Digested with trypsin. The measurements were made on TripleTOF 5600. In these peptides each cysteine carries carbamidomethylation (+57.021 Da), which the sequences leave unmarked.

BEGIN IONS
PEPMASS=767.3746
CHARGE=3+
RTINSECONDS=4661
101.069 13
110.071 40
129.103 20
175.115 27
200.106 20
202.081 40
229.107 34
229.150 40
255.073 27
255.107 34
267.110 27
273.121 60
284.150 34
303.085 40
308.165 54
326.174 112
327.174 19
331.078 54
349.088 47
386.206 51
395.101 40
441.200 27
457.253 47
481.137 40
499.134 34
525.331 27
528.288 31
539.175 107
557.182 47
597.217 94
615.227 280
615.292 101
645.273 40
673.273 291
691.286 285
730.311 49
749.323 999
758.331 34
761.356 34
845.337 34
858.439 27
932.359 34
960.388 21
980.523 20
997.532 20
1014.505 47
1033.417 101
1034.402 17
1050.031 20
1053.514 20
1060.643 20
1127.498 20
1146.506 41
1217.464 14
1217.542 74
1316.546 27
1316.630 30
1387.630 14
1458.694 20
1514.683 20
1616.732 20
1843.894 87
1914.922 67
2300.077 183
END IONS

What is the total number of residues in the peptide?
24 residues long.

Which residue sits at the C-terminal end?
Arginine, symbol R.

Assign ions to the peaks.
615.292  y5
730.311  y6
845.337  y7
932.359  y8
1033.417  y9
1146.506  y10
1217.542  y11
1316.630  y12
1387.630  y13
1458.694  y14
1616.732  y16
1843.894  y19
1914.922  y20
1014.505  y21 2+
1050.031  y22 2+
202.081  b2
273.121  b3
386.206  b4
255.107  b3-H2O
200.106  internal-AGA
110.071  immonium H

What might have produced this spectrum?
NSALAGAVTGAAVALTSDN(+0.98)SSHER - 98%